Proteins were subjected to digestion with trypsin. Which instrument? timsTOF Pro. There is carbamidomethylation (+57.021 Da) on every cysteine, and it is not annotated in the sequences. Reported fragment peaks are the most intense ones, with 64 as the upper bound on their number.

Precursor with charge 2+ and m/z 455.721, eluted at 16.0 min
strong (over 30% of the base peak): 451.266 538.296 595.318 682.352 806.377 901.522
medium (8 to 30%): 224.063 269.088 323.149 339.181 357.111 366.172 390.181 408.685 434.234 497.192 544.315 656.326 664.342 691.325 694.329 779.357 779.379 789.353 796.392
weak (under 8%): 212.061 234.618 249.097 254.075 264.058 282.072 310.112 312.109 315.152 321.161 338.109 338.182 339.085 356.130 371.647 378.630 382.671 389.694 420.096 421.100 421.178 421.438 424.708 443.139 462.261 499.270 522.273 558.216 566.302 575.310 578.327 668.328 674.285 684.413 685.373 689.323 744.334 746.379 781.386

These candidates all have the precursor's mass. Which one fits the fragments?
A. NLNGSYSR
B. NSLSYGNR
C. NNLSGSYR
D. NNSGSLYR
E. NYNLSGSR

Answer: D (NNSGSLYR). How many b and y ions does each candidate match? 1 for A, 1 for B, 3 for C, 6 for D and 1 for E.

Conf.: 99%
Fragment assignments:
338.18,y2
389.69,y7-H2O^2
390.18,y7-NH3^2
434.23,y3-NH3
451.27,y3
538.30,y4
595.32,y5
664.34,y6-H2O
682.35,y6
796.39,y7